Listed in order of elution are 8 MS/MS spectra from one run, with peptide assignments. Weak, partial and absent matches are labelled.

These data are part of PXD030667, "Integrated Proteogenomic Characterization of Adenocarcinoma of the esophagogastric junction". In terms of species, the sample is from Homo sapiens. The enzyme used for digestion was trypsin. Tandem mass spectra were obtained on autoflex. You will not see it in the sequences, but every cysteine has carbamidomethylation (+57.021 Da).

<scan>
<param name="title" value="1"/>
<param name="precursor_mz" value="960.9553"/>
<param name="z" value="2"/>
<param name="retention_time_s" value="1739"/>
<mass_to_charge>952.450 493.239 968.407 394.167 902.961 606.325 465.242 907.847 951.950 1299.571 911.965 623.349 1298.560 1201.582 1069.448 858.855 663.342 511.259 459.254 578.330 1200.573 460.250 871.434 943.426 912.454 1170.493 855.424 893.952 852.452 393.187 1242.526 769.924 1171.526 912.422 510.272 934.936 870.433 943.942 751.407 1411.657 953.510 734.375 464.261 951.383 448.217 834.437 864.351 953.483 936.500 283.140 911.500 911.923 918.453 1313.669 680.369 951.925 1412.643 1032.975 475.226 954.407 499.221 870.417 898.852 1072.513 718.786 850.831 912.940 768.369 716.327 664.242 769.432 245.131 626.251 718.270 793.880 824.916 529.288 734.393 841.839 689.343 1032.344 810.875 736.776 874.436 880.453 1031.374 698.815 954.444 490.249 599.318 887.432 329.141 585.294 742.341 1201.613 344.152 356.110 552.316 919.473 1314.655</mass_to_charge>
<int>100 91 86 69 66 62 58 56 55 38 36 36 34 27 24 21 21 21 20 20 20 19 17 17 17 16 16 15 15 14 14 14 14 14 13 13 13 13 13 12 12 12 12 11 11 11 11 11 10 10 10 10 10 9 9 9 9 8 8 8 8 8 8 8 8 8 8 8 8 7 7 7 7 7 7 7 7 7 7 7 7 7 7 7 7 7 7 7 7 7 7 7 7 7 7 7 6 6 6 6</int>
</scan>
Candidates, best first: {"QPGQVIGATTPSTGS[+79.9663]PTNK": "98%"}
Modifications: phosphorylation on S15; Matched intensity: 54%; Bonds covered: 9 of 18; Neutral mass: 1919.896 Da
Explained peaks: 283.140 -> b3+, 393.187 -> b4-H2O+, 394.167 -> b4-NH3+, 459.254 -> y4+, 493.239 -> b5-NH3+, 510.272 -> b5+, 552.316 -> int. PGQVIG, 585.294 -> y6-H3PO4+, 606.325 -> b6-NH3+, 623.349 -> b6+, 626.251 -> y5+, 663.342 -> b7-NH3+, 680.369 -> b7+, 734.375 -> b8-NH3+, 751.407 -> b8+, 810.875 -> y16-H2O++, 834.437 -> b9-H2O+, 852.452 -> b9+, 870.433 -> y9-H3PO4+, 911.965 -> parent-H3PO4++, 951.383 -> y9-NH3+, 951.950 -> parent-H2O++, 952.450 -> parent-NH3++, 953.510 -> b10+, 968.407 -> y9+, 1069.448 -> y10+, 1072.513 -> y11-H3PO4+, 1170.493 -> y11+, 1200.573 -> y13-H3PO4+, 1201.582 -> y13-H3PO4+ iso1, 1298.560 -> y13+, 1299.571 -> y13+ iso1, 1313.669 -> y14-H3PO4+, 1411.657 -> y14+

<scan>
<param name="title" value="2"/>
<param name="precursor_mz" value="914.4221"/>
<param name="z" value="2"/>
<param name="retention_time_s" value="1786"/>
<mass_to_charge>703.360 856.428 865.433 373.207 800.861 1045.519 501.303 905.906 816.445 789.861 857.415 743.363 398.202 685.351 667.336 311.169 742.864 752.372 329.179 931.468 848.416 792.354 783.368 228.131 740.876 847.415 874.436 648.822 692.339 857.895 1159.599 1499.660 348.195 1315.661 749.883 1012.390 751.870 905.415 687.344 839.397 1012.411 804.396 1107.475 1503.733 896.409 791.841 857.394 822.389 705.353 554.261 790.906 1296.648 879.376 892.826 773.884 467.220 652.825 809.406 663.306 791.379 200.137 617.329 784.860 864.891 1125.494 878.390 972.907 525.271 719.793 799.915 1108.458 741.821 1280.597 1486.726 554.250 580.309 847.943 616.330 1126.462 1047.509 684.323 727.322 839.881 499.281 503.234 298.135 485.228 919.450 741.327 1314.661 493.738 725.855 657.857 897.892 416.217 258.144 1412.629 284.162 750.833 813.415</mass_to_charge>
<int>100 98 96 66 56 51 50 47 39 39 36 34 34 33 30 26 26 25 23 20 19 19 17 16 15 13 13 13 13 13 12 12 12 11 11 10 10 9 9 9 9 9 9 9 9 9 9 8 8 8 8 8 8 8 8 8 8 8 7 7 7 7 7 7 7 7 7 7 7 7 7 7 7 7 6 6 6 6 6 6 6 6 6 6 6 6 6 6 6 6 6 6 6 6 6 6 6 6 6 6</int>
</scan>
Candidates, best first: {"NLTSSS[+79.9663]LNDISDKPEK": "75%", "NLTSS[+79.9663]SLNDISDKPEK": "20%"}
The peaks do not settle the modification site.
Neutral mass: 1826.830 Da
Explained peaks, taking the likeliest candidate: 200.137 -> a2+, 228.131 -> b2+, 258.144 -> y2-H2O+, 311.169 -> b3-H2O+, 329.179 -> b3+, 373.207 -> y3+, 398.202 -> b4-H2O+, 416.217 -> b4+, 485.228 -> b5-H2O+, 501.303 -> y4+, 616.330 -> y5+, 663.306 -> y11++, 685.351 -> b7-H3PO4+, 703.360 -> y6+, 741.327 -> y13-H2O++, 741.821 -> y13-NH3++, 751.870 -> y14-H3PO4++, 791.841 -> y14-H2O++, 792.354 -> y14-NH3++, 800.861 -> y14++, 816.445 -> y7+, 857.394 -> y15++, 857.895 -> y15++ iso1, 865.433 -> parent-H3PO4++, 879.376 -> b8-H2O+, 905.415 -> parent-H2O++, 905.906 -> parent-NH3++, 931.468 -> y8+, 1012.390 -> b9+, 1045.519 -> y9+, 1107.475 -> b10-H2O+, 1108.458 -> b10-NH3+, 1125.494 -> b10+, 1314.661 -> y12-H3PO4+, 1412.629 -> y12+, 1499.660 -> y13+

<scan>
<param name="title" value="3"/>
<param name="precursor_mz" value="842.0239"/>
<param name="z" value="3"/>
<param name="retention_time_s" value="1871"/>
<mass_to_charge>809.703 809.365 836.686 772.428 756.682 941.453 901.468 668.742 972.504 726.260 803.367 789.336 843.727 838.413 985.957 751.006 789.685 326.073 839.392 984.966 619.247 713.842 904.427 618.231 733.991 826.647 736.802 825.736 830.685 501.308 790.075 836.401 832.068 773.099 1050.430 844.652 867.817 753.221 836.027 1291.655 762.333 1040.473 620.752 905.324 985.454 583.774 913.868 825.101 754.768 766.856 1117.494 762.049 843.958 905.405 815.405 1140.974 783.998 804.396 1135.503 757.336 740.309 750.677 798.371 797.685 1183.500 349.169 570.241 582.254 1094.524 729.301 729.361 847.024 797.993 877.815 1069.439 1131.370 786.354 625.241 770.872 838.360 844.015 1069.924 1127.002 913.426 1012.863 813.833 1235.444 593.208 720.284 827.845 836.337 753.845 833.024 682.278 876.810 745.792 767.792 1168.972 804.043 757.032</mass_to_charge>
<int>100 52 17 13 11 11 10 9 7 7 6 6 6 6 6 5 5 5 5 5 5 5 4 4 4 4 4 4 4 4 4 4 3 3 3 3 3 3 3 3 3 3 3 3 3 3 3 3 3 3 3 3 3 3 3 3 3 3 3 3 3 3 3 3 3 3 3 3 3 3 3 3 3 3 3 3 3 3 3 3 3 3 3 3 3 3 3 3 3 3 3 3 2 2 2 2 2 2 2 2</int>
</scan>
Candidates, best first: {"SAS[+79.9663]TESGFHNHTDTAEGDVIAAAR": "55%", "S[+79.9663]ASTESGFHNHTDTAEGDVIAAAR": "25%", "SASTES[+79.9663]GFHNHTDTAEGDVIAAAR": "10%", "SAST[+79.9663]ESGFHNHTDTAEGDVIAAAR": "5%"}
The peaks do not settle the modification site.
Neutral mass: 2523.050 Da
Explained peaks, taking the likeliest candidate: 326.073 -> b3+, 501.308 -> y5+, 618.231 -> b11++, 668.742 -> b12++, 713.842 -> y14++, 726.260 -> b13++, 767.792 -> b14-H2O++, 770.872 -> y15++, 772.428 -> y8+, 789.336 -> y22+++, 809.365 -> parent-H3PO4+++, 809.703 -> parent-H3PO4+++ iso1, 827.845 -> b16-H3PO4++, 836.027 -> parent-H2O+++, 836.337 -> parent-NH3+++, 839.392 -> y16++, 867.817 -> b16-H2O++, 876.810 -> b16++, 901.468 -> y9+, 904.427 -> y17-NH3++, 905.324 -> b17++, 913.868 -> b18-H3PO4++, 941.453 -> y18++, 972.504 -> y10+, 984.966 -> y19++, 1040.473 -> y20-H2O++, 1183.500 -> y22++, 1235.444 -> b11+

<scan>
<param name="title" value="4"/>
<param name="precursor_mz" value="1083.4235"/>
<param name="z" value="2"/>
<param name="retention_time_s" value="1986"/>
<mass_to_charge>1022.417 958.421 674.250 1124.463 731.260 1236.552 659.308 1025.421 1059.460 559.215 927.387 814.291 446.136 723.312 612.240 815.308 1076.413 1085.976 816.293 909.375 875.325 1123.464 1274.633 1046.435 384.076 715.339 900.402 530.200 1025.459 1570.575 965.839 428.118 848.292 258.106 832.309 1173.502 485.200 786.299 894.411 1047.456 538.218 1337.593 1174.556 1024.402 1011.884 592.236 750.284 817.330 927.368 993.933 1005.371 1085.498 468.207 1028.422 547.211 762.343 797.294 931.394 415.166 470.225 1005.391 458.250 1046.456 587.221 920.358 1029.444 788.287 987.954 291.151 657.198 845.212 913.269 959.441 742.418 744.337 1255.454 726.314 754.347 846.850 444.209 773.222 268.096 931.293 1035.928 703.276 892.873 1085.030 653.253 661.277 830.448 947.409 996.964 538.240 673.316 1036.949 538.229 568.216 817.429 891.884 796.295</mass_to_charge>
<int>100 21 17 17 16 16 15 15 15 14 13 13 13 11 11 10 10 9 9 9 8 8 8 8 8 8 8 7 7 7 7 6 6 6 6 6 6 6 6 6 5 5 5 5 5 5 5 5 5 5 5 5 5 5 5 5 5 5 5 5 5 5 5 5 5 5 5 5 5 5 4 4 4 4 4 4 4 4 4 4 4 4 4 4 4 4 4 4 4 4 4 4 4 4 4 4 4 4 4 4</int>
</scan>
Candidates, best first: {"S[+79.9663]SECLDGTLTPSDGQSM[+15.9949]ER": "90%", "SS[+79.9663]ECLDGTLTPSDGQSM[+15.9949]ER": "10%"}
The peaks do not settle the modification site.
Modifications: phosphorylation on S1 and oxidation on M17; Matched intensity: 38%; Bonds covered: 8 of 18; Neutral mass: 2164.832 Da
Explained peaks, taking the likeliest candidate: 384.076 -> b3+, 446.136 -> b4-H3PO4+, 485.200 -> int. PSDGQ, 538.229 -> y4+, 559.215 -> b5-H3PO4+, 657.198 -> b5+, 659.308 -> y6-CH4SO+, 674.250 -> b6-H3PO4+, 723.312 -> y6+, 731.260 -> b7-H3PO4+, 832.309 -> b8-H3PO4+, 891.884 -> y16++, 947.409 -> y17-H2O++, 958.421 -> y9-CH4SO+, 1005.391 -> y9-NH3+, 1022.417 -> y9+, 1046.456 -> b10-H3PO4+, 1047.456 -> b10-H3PO4+ iso1, 1123.464 -> y10+, 1236.552 -> y11+, 1337.593 -> y12+

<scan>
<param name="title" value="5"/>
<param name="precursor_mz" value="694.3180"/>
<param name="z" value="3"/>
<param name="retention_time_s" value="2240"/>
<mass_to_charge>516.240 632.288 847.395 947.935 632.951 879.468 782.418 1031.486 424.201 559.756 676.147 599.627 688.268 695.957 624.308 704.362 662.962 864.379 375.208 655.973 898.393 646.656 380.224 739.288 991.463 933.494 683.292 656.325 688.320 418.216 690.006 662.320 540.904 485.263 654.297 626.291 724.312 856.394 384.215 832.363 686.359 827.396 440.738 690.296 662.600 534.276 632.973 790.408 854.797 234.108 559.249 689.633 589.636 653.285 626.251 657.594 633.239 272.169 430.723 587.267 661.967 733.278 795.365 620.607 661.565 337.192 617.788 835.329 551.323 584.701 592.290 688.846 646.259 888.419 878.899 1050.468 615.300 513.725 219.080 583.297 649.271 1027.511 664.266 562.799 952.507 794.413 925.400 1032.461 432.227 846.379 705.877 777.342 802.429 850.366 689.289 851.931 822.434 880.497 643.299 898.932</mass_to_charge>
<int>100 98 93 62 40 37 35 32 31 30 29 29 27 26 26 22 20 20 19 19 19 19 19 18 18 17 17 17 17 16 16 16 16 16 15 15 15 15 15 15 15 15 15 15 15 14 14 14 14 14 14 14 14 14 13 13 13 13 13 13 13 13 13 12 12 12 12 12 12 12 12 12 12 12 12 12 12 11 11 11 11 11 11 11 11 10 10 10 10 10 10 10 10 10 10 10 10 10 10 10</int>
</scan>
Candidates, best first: {"VSPSKS[+79.9663]PSLSPSPPS[+79.9663]PLEK": "70%", "VSPSKSPS[+79.9663]LSPSPPS[+79.9663]PLEK": "10%", "VSPS[+79.9663]KSPSLSPSPPS[+79.9663]PLEK": "5%"}
The peaks do not settle the modification site.
Neutral mass: 2079.932 Da
Explained peaks, taking the likeliest candidate: 375.208 -> y7-H3PO4++, 424.201 -> y7++, 516.240 -> y9++, 559.756 -> y10++, 617.788 -> b12++, 632.288 -> y17+++, 649.271 -> b6-NH3+, 653.285 -> y5+, 664.266 -> int. PSKS[+79.9663]PS, 688.320 -> parent-H2O+++, 832.363 -> b8-H2O+, 847.395 -> y7+, 850.366 -> b8+, 898.932 -> y17-H3PO4++, 933.494 -> y9-H3PO4+, 947.935 -> y17++, 952.507 -> b10-H3PO4+, 991.463 -> y18++, 1031.486 -> y9+, 1032.461 -> b10-H2O+, 1050.468 -> b10+

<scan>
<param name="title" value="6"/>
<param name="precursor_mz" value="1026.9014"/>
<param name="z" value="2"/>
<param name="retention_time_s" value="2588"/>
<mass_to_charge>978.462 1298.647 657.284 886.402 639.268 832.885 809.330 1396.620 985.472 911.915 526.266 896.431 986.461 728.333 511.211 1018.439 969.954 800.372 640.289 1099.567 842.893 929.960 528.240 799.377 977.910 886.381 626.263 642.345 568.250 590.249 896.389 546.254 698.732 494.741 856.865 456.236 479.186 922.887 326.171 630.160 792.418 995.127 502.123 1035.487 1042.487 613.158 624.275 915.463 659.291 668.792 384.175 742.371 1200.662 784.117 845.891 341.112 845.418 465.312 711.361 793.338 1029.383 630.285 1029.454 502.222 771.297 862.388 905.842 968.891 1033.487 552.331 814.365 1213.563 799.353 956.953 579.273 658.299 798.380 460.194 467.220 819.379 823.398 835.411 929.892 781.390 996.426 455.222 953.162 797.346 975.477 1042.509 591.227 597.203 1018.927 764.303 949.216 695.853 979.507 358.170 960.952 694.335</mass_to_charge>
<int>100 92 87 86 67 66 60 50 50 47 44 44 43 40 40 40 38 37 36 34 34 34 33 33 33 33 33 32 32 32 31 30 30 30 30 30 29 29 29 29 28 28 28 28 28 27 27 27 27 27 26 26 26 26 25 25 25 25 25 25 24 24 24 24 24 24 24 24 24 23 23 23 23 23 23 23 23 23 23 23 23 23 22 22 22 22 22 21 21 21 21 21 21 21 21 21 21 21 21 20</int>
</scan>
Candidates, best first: {"S[+79.9663]SSMS[+79.9663]SIDLVSASDDVHR": "25%", "S[+79.9663]SS[+79.9663]MSSIDLVSASDDVHR": "15%", "S[+79.9663]SSMSS[+79.9663]IDLVSASDDVHR": "15%", "S[+79.9663]S[+79.9663]SMSSIDLVSASDDVHR": "10%", "something unlisted": "35%"}
The peaks do not settle the modification site.
Neutral mass: 2051.788 Da
Explained peaks, taking the likeliest candidate: 526.266 -> y4+, 624.275 -> y5-NH3+, 728.333 -> y6+, 799.377 -> y7+, 886.402 -> y8+, 977.910 -> parent-H3PO4++, 985.472 -> y9+, 1213.563 -> y11+

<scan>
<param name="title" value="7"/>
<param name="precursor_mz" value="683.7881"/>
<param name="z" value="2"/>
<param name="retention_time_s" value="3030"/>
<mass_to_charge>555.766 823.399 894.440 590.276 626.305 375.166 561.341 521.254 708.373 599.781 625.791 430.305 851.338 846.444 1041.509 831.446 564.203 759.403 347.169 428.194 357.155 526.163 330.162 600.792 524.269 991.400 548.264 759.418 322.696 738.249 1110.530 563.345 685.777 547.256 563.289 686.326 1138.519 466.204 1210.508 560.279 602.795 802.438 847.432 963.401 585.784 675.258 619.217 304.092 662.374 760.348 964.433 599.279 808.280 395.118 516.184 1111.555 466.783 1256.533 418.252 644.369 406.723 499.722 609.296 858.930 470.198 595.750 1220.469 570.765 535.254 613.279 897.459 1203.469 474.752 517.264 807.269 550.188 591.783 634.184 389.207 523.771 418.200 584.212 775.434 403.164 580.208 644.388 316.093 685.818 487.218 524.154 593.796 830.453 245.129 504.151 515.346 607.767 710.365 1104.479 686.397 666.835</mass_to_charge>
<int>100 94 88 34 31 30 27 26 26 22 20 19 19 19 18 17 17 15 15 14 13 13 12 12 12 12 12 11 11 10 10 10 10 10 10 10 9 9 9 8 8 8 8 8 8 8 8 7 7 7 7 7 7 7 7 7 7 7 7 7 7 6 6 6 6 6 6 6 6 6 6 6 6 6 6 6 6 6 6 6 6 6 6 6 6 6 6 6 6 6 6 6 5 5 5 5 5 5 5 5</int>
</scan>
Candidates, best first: {"ASS[+79.9663]FADM[+15.9949]MGILK": "75%", "AS[+79.9663]SFADM[+15.9949]MGILK": "20%"}
The peaks do not settle the modification site.
Neutral mass: 1365.562 Da
Explained peaks, taking the likeliest candidate: 375.166 -> b4-H3PO4+, 430.305 -> y4+, 521.254 -> y9++, 526.163 -> b5-H2O+, 555.766 -> y10-H3PO4++, 561.341 -> y5+, 595.750 -> y10-H2O++, 599.279 -> y11-H3PO4++, 708.373 -> y6+, 759.403 -> y7-CH4SO+, 823.399 -> y7+, 894.440 -> y8+, 1041.509 -> y9+, 1110.530 -> y10-H3PO4+, 1220.469 -> b11+

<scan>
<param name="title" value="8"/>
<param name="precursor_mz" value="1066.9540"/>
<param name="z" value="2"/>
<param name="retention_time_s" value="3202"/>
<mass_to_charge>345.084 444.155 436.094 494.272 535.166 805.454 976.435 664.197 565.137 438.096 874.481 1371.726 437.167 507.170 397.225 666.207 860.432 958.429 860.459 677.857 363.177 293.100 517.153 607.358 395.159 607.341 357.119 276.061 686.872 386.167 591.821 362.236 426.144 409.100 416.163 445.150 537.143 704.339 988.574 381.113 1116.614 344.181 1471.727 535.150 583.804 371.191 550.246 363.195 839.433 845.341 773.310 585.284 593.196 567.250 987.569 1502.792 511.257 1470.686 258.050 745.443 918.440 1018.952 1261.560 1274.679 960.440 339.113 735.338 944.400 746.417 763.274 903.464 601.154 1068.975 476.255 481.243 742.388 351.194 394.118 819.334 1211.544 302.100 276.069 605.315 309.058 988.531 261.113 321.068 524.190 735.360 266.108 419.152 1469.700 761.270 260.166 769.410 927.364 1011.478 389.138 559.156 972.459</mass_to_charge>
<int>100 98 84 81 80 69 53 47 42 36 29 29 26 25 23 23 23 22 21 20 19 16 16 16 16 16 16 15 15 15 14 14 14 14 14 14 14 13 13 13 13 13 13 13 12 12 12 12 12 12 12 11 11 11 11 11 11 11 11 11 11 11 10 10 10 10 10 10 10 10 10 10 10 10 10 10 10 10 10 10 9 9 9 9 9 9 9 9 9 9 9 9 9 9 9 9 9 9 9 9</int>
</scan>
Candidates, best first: {"DCCVEPGTELS[+79.9663]PTLPHQL": "99%"}
Modifications: phosphorylation on S11; Matched intensity: 36%; Bonds covered: 11 of 17; Neutral mass: 2131.893 Da
Explained peaks: 258.050 -> b2-H2O+, 260.166 -> y2+, 276.061 -> b2+, 344.181 -> int. TEL, 363.177 -> int. PHQ, 397.225 -> y3+, 436.094 -> b3+, 494.272 -> y4+, 507.170 -> a4+, 517.153 -> b4-H2O+, 535.166 -> b4+, 607.358 -> y5+, 664.197 -> b5+, 735.360 -> y13++, 761.270 -> b6+, 805.454 -> y7+, 874.481 -> y8-H3PO4+, 960.440 -> y17-H3PO4++, 972.459 -> y8+, 987.569 -> y9-H3PO4+, 988.574 -> y9-H3PO4+ iso1, 1116.614 -> y10-H3PO4+, 1274.679 -> y12-H3PO4+, 1371.726 -> y13-H3PO4+, 1469.700 -> y13+